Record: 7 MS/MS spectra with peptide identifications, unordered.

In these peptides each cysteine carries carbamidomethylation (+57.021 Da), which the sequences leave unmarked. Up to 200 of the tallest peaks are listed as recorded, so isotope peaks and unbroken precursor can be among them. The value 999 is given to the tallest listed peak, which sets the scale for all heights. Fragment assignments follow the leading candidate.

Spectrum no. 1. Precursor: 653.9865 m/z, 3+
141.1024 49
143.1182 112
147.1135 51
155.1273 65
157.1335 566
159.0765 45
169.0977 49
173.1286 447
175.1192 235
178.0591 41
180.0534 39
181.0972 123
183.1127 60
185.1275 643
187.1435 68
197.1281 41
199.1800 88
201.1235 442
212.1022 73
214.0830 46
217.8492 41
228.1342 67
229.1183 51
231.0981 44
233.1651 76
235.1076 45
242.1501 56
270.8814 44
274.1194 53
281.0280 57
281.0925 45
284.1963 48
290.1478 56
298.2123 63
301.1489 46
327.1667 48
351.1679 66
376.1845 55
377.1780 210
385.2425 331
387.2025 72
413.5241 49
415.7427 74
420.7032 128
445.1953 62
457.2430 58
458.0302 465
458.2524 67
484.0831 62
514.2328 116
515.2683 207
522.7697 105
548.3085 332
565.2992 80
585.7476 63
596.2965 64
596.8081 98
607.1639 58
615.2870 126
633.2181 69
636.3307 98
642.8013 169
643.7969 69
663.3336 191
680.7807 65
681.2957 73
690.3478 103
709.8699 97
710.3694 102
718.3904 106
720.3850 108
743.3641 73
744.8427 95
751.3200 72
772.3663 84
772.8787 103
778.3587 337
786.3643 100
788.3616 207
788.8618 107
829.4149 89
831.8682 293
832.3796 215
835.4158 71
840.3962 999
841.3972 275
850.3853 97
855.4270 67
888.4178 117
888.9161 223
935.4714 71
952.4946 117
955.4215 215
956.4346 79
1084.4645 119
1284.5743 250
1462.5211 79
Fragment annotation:
- 157.13: a2
- 173.13: int LS-28
- 175.12: y1
- 183.11: int LS-18
- 185.13: b2
- 201.12: int LS
- 235.11: int FS
- 290.15: y2
- 298.21: b3
- 327.17: int PQT
- 377.18: y3
- 385.24: b4
- 420.70: y7(2+)
- 445.20: int SLED
- 514.23: y4
- 615.29: y5
- 642.80: y11(2+)
- 744.84: y13(2+)
- 788.36: y14(2+)
- 788.86: y14(2+) M+1
- 831.87: y15(2+)
- 840.40: y7
- 841.40: y7 M+1
- 888.42: y16(2+)
- 888.92: y16(2+) M+1
- 955.42: y8
- 1084.46: y9
- 1284.57: y11
Interpretation: ALLSSGFSLEDPQTHSN(+0.98)R
Probability correct: 99%
Precursor error: +2.2 ppm | Bonds covered: 13 of 17 | Observed mass: 1958.938 Da

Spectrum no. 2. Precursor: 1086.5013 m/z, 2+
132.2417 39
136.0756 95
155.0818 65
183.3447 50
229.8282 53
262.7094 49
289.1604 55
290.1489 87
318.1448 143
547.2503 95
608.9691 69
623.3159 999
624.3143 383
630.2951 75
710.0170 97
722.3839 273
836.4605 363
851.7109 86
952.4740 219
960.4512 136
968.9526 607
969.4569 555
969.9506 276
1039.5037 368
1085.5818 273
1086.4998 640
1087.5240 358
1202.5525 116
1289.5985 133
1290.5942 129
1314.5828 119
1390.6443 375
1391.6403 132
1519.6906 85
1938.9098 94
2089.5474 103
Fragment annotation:
- 136.08: imm(Y)
- 155.08: int PG
- 318.14: int PGY
- 547.25: int PGYTQ
- 623.32: y5
- 624.31: y5 M+1
- 722.38: y6
- 952.47: y8
- 968.95: y17(2+)
- 969.46: y17(2+) M+1
- 969.95: y17(2+) M+2
- 1039.50: y9
- 1202.55: y10
- 1289.60: y11
- 1290.59: y11 M+1
- 1390.64: y12
- 1391.64: y12 M+1
Interpretation: YAPGYTQTSYSTEVPSTYR via the M+1 peak
Probability correct: 90%
Bonds covered: 8 of 18 | Observed mass: 2170.988 Da (M+1 peak)

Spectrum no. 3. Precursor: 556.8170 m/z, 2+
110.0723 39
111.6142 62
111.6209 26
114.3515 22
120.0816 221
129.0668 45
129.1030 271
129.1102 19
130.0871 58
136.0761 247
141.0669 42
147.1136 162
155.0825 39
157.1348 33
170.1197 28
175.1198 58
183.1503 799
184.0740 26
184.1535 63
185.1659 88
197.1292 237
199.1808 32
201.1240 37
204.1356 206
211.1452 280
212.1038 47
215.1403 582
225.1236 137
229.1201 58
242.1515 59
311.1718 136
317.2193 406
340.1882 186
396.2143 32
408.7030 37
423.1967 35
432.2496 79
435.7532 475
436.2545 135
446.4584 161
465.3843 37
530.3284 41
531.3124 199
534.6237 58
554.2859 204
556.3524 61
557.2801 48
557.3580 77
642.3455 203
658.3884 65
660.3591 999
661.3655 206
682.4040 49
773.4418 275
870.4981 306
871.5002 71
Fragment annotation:
- 129.10: y1-18
- 130.09: y1-17
- 147.11: y1
- 183.15: int LP-28
- 184.15: int LP-28 M+1
- 201.12: int EV-28
- 204.14: y2
- 211.15: int LP
- 215.14: a2
- 225.12: b2-18
- 229.12: int EV
- 317.22: y3
- 340.19: b3
- 432.25: y4
- 435.75: y8(2+)
- 436.25: y8(2+) M+1
- 531.31: y5
- 554.29: int PIEVD
- 642.35: y6-18
- 660.36: y6
- 661.37: y6 M+1
- 773.44: y7
- 870.50: y8
- 871.50: y8 M+1
Interpretation: ELPIEVDLGK
Probability correct: 99%
Precursor error: +6.2 ppm | Bonds covered: 8 of 9 | Observed mass: 1111.619 Da

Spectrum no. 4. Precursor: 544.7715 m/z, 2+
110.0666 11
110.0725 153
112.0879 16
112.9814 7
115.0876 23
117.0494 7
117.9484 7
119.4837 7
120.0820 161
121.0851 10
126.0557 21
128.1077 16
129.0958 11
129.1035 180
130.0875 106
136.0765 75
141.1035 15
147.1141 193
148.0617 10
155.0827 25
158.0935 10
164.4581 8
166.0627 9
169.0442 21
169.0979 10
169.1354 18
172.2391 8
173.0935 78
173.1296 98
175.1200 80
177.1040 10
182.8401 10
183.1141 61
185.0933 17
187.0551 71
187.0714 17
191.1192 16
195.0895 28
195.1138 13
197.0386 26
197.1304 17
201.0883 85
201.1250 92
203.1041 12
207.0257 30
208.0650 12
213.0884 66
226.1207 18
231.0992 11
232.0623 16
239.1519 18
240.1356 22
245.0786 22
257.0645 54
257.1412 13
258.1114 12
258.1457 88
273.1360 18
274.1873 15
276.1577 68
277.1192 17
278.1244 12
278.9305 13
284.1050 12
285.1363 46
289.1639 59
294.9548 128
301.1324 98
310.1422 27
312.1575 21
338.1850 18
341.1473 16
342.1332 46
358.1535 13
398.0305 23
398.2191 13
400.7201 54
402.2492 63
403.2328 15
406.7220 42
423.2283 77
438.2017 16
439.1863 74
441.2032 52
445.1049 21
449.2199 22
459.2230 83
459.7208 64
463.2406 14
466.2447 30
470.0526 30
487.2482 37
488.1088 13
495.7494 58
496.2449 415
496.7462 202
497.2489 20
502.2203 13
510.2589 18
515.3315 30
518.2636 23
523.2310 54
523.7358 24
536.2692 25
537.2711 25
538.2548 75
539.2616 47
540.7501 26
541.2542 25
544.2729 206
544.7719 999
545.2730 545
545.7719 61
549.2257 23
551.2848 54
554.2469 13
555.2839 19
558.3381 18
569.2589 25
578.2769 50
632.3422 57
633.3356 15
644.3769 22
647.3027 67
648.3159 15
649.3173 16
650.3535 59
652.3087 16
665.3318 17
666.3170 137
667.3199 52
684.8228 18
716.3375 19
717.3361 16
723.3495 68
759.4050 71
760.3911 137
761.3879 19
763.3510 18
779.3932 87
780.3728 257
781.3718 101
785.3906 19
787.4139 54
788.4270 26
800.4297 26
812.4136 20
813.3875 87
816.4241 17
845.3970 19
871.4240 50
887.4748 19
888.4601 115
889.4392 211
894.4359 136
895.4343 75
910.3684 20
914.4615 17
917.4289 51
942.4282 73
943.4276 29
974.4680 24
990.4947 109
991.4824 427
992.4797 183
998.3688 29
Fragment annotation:
- 120.08: imm(F)
- 121.09: imm(F) M+1
- 129.10: y1-18
- 130.09: y1-17
- 147.11: y1
- 177.10: b2-18
- 195.11: b2
- 258.15: y2-18
- 276.16: y2
- 310.14: b3
- 342.13: int PDQ(+0.98)
- 423.23: y3
- 439.19: b4
- 441.20: int PDQ(+0.98)V
- 496.24: y8(2+)
- 496.75: y8(2+) M+1
- 497.25: y8(2+) M+2
- 510.26: a5
- 538.25: b5
- 539.26: b5 M+1
- 544.77: parent(2+)
- 545.27: parent(2+) M+1
- 545.77: parent(2+) M+2
- 551.28: y4
- 569.26: int PDQ(+0.98)VQ
- 632.34: y5-18
- 633.34: y5-17
- 650.35: y5
- 666.32: b6
- 667.32: b6 M+1
- 779.39: y6
- 785.39: a7
- 813.39: b7
- 894.44: y7
- 895.43: y7 M+1
- 942.43: b8
- 943.43: b8 M+1
- 991.48: y8
- 992.48: y8 M+1
Interpretation: PPDQ(+0.98)VQFEK
Probability correct: 99%
Precursor error: +9.0 ppm | Bonds covered: 8 of 8 | Observed mass: 1087.528 Da

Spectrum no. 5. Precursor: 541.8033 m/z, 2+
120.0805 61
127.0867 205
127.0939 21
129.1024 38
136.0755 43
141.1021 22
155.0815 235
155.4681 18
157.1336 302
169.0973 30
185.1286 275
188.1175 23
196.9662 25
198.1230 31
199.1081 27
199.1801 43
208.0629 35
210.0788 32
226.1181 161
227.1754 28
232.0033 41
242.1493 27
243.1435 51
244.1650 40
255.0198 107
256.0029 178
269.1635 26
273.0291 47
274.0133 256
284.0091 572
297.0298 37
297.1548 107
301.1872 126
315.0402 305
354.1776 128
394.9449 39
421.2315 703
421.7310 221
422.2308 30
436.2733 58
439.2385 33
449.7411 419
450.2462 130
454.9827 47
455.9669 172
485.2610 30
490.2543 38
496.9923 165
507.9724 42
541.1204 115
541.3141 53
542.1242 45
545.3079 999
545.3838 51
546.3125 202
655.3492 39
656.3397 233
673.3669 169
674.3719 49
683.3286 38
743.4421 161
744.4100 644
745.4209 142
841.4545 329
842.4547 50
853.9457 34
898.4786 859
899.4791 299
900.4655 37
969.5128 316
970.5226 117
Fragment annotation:
- 120.08: imm(F)
- 127.09: int GP-28
- 129.10: y1-18
- 141.10: int PA-28
- 155.08: int GP
- 157.13: a2
- 169.10: int PA
- 185.13: b2
- 198.12: int QP-28
- 226.12: int QP
- 242.15: b3
- 244.17: y2
- 297.15: int PAQ
- 301.19: y3
- 354.18: int GPAQ
- 421.23: y8(2+)
- 421.73: y8(2+) M+1
- 422.23: y8(2+) M+2
- 449.74: y9(2+)
- 450.25: y9(2+) M+1
- 485.26: y10(2+)
- 545.31: y5
- 546.31: y5 M+1
- 656.34: y6-17
- 673.37: y6
- 674.37: y6 M+1
- 744.41: y7
- 841.45: y8
- 842.45: y8 M+1
- 898.48: y9
- 899.48: y9 M+1
- 969.51: y10
- 970.52: y10 M+1
Interpretation: LAGPAQPFGPK
Probability correct: 99%
Precursor error: +0.0 ppm | Bonds covered: 8 of 10 | Observed mass: 1081.592 Da

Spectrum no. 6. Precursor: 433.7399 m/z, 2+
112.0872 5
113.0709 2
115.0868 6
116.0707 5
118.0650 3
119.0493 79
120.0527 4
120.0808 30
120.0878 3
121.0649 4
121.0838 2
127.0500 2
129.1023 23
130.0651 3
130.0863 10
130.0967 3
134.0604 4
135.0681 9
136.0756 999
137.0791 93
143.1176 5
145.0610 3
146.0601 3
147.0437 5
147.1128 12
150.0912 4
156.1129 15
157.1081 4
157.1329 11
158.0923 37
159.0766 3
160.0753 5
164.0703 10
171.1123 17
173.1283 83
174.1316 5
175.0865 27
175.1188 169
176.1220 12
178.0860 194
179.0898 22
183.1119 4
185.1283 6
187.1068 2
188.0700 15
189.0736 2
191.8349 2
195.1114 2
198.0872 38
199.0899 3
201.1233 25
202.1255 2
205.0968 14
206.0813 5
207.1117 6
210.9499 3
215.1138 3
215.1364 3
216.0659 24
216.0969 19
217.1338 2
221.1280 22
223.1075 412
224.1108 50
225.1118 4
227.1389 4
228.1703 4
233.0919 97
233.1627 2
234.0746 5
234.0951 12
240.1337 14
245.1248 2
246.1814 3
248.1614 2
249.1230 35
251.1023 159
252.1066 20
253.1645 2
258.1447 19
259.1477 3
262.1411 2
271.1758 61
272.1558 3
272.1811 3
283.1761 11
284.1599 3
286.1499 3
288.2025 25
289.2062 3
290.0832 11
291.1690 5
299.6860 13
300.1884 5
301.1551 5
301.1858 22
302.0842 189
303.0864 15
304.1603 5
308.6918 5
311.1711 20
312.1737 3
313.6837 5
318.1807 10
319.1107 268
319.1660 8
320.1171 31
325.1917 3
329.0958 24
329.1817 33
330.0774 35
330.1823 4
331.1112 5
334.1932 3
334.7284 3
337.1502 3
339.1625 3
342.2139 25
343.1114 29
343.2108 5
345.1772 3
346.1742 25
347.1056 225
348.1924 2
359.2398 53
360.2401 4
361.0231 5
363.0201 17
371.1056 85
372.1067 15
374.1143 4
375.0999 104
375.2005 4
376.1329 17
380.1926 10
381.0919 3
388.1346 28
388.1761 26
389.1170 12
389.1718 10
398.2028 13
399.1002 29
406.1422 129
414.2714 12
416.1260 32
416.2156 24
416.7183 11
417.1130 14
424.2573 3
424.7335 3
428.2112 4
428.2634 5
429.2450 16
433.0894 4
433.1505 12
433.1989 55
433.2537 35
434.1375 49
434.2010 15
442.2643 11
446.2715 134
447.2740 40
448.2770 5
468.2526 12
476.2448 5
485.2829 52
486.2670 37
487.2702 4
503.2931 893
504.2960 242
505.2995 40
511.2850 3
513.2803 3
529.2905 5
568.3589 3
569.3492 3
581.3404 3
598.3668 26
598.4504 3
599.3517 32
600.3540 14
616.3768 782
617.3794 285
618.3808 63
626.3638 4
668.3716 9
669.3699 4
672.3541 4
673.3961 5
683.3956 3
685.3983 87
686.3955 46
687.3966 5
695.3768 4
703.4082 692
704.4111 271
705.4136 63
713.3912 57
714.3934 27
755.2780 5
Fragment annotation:
- 112.09: imm(R-17)
- 127.05: int GS-18
- 136.08: imm(Y)
- 137.08: imm(Y) M+1
- 143.12: int LG-28
- 145.06: int GS
- 157.11: y1-18
- 157.13: int AL-28
- 158.09: y1-17
- 159.08: int SA
- 171.11: int LG
- 173.13: int SL-28
- 174.13: int SL-28 M+1
- 175.12: y1
- 176.12: y1 M+1
- 183.11: int SL-18
- 185.13: int AL
- 198.09: int GSA-18
- 199.09: int GSA-18 M+1
- 201.12: int SL
- 202.13: int SL M+1
- 216.10: int GSA
- 223.11: a2
- 224.11: a2 M+1
- 225.11: a2 M+2
- 233.09: b2-18
- 234.10: b2-18 M+1
- 240.13: int SLG-18
- 251.10: b2
- 252.11: b2 M+1
- 258.14: int SLG
- 259.15: int SLG M+1
- 271.18: y2-17
- 272.18: y2-17 M+1
- 288.20: y2
- 289.21: y2 M+1
- 299.69: y6-18(2+)
- 300.19: y6-18(2+) M+1
- 308.69: y6(2+)
- 329.18: int LGSA
- 330.18: int LGSA M+1
- 342.21: y3-17
- 345.18: int SLGS
- 346.17: b3-18
- 359.24: y3
- 360.24: y3 M+1
- 424.73: parent-18(2+)
- 428.26: y4-18
- 429.25: y4-17
- 446.27: y4
- 447.27: y4 M+1
- 448.28: y4 M+2
- 485.28: y5-18
- 486.27: y5-17
- 487.27: y5-17 M+1
- 503.29: y5
- 504.30: y5 M+1
- 505.30: y5 M+2
- 598.37: y6-18
- 599.35: y6-17
- 600.35: y6-17 M+1
- 616.38: y6
- 617.38: y6 M+1
- 618.38: y6 M+2
- 685.40: y7-18
- 686.40: y7-18 M+1
- 687.40: y7-18 M+2
- 703.41: y7
- 704.41: y7 M+1
- 705.41: y7 M+2
Interpretation: YSLGSALR
Probability correct: 99%
Precursor error: -0.6 ppm | Bonds covered: 7 of 7 | Observed mass: 865.465 Da

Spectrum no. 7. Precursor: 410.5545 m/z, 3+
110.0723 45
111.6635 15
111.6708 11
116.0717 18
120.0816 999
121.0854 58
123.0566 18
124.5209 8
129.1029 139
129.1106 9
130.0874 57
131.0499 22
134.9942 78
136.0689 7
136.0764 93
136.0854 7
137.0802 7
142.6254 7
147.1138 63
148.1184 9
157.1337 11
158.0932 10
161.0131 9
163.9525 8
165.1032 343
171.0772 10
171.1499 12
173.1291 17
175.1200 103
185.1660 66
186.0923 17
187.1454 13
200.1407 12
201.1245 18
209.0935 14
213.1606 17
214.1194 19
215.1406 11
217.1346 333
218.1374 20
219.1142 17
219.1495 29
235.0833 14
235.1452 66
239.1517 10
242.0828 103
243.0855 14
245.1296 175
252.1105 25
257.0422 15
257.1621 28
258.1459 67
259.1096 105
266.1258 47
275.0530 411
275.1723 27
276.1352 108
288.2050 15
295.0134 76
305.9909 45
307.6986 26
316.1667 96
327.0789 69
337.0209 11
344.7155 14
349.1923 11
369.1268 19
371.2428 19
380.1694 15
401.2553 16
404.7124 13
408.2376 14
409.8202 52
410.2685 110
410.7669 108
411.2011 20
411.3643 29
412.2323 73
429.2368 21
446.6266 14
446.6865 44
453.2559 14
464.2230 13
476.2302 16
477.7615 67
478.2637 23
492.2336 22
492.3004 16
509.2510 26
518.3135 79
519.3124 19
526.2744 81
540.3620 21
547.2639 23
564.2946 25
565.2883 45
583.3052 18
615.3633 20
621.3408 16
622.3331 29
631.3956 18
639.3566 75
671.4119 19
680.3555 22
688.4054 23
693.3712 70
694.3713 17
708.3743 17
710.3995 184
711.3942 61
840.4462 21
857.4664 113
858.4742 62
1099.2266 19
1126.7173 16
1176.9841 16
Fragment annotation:
- 110.07: imm(H)
- 120.08: imm(F)
- 121.09: imm(F) M+1
- 129.10: y1-18
- 130.09: y1-17
- 147.11: y1
- 148.12: y1 M+1
- 257.16: y2-18
- 258.15: y2-17
- 259.11: b2-17
- 275.17: y2
- 276.14: b2
- 316.17: int PFA
- 380.17: int NHQ
- 412.23: y3
- 429.24: y7(2+)
- 477.76: y8(2+)
- 478.26: y8(2+) M+1
- 509.25: y4-17
- 526.27: y4
- 622.33: y5-17
- 639.36: y5
- 680.36: int PFALNH
- 693.37: y6-17
- 694.37: y6-17 M+1
- 710.40: y6
- 840.45: y7-17
- 857.47: y7
- 858.47: y7 M+1
Interpretation: FQPFALNHQK
Probability correct: 99%
Precursor error: +5.2 ppm | Bonds covered: 8 of 9 | Observed mass: 1228.642 Da

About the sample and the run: The sample material stems from Homo sapiens. Fragmentation | HCD.